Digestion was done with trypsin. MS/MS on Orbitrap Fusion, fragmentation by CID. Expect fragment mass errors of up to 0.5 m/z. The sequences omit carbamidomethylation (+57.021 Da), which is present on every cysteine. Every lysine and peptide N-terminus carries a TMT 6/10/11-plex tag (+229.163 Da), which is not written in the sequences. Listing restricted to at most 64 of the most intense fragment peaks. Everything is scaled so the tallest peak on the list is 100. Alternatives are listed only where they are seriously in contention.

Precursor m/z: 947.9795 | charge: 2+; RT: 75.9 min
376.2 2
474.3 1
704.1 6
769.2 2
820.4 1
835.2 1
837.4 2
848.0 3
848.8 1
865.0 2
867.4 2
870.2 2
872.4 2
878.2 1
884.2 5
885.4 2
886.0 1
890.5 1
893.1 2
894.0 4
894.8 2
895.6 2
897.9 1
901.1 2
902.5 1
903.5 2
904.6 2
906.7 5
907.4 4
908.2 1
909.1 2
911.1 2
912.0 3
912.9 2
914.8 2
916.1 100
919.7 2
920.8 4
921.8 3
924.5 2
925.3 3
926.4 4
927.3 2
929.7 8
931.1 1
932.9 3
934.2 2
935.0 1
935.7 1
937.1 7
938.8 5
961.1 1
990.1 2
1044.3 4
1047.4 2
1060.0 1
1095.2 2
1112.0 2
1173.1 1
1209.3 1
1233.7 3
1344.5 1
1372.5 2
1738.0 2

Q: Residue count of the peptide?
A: 12 residues long.

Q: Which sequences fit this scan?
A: DESTGEITFYM[Oxidation]K
Posterior probability: 0.99
Competing matches: nothing close

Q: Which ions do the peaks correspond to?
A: 376.2: y1+ | 1233.7: y8+ | 1372.5: b10+ | 1044.3: b8-H2O+ | 938.8: parent-H2O++